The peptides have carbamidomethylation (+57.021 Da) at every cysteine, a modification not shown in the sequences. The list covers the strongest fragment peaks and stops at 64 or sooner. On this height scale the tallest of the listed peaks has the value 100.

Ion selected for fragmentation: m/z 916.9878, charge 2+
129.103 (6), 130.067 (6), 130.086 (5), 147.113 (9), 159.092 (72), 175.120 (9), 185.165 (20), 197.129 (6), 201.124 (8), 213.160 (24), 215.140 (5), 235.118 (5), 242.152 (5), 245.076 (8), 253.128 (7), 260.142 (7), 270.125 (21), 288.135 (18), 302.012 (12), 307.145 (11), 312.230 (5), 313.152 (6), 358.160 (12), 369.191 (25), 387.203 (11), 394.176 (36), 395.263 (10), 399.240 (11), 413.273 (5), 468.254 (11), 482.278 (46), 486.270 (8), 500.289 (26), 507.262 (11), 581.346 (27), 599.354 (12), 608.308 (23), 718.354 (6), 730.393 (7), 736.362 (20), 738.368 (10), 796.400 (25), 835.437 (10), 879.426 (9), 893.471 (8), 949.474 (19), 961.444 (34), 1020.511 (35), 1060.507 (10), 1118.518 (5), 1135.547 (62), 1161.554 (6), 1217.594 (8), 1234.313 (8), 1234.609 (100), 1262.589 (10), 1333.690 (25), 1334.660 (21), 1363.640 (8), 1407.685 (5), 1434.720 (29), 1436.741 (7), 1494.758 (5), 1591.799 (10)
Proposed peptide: LVWTVVDANVQTLSCK
Certainty: very strong, 99%
Other possibilities: nothing close
Modified residues: only the fixed ones; Formula: C81H133N21O25S; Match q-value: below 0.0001; Source protein: Titin (TTN, Q8WZ42); Location: 23609-23624; Taxon: Homo sapiens; Precursor neutral mass: 1831.961 Da; Order not fixed by the main ion series: L1-V2
Ion assignments: y1 (147.113), y2 (307.145), y3 (394.176), y4 (507.262), y5 (608.308), y6 (736.362), y7 (835.437), y8 (949.474), y9 (1020.511), y10 (1135.547), y11 (1234.609), y12 (1333.690), y13 (1434.720), b2 (213.160), b3 (399.240), b4 (500.289), b5 (599.354), y1-18 (129.103), y1-17 (130.086), y6-18 (718.354), y10-17 (1118.518), y11-17 (1217.594), b4-18 (482.278), b5-18 (581.346), a2 (185.165), TL-18 internal (197.129), TV internal (201.124), TL internal (215.140), WT-28 internal (260.142), WT-18 internal (270.125), WT internal (288.135), VWT-18 internal (369.191), VWT internal (387.203), VWTV internal (486.270), immonium W (159.092)

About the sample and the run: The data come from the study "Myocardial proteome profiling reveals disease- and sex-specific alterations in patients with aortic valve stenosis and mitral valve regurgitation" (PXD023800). The sample derives from Homo sapiens. The sample: run type: pooled QC; method: Q Exactive HF-X, label-free data-dependent acquisition, unfractionated. Proteins were cut into peptides with trypsin. Fragmentation was carried out by HCD.